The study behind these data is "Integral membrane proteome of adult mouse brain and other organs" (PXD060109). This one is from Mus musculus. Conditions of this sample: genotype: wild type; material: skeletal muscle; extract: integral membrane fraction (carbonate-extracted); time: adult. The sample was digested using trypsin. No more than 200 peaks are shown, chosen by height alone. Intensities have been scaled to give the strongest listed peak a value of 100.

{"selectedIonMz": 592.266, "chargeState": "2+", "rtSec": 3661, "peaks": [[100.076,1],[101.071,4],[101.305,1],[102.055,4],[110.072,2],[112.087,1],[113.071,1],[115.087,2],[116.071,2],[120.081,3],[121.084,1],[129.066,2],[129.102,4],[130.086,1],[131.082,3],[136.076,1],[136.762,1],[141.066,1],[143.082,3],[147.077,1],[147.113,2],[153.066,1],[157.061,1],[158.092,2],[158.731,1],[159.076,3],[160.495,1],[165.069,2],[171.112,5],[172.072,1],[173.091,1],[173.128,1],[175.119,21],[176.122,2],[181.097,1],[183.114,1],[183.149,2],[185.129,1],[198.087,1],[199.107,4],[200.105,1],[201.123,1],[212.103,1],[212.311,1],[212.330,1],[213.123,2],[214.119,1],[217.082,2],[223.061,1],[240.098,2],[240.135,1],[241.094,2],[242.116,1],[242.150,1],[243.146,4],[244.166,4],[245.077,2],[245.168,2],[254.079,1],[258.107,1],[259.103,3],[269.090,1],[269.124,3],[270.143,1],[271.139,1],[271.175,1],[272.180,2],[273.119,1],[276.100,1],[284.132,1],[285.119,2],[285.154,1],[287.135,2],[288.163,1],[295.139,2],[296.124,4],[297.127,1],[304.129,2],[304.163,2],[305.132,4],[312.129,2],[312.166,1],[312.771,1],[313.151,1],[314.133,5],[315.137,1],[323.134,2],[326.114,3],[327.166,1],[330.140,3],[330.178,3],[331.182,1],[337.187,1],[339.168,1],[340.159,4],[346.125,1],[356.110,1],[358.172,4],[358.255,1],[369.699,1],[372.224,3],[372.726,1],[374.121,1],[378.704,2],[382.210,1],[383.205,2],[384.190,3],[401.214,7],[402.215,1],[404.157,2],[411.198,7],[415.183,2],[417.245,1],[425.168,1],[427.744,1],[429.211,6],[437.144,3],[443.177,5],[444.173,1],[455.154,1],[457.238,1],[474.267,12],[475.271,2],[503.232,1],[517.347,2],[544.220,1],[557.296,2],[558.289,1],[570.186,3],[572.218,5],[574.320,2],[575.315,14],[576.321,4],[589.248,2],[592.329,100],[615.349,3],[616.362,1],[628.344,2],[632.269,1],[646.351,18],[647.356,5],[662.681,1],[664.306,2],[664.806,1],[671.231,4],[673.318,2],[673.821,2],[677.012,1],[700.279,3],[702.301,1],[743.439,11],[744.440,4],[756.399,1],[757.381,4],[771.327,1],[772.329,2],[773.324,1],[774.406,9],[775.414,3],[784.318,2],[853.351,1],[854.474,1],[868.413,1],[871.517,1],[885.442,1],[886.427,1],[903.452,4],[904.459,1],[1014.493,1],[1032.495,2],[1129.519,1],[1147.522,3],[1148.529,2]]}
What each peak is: y1 at 175.119; y2 at 326.114; y3 at 455.154; y4 at 570.186; y5 at 671.231; y6 at 784.318; b2 at 143.082; b3 at 200.105; b4 at 287.135; y1-NH3 at 158.092; y3-H2O at 437.144; b4-H2O at 269.124; b5-H2O at 382.210; a2 at 115.087; Imm-E at 102.055; Imm-R-NH3 at 112.087; y1 isotope at 176.122
Candidate peptides:
- AAGSLLTDEC[Trioxidation]R, probability 40%
Observed mass: 1182.517 Da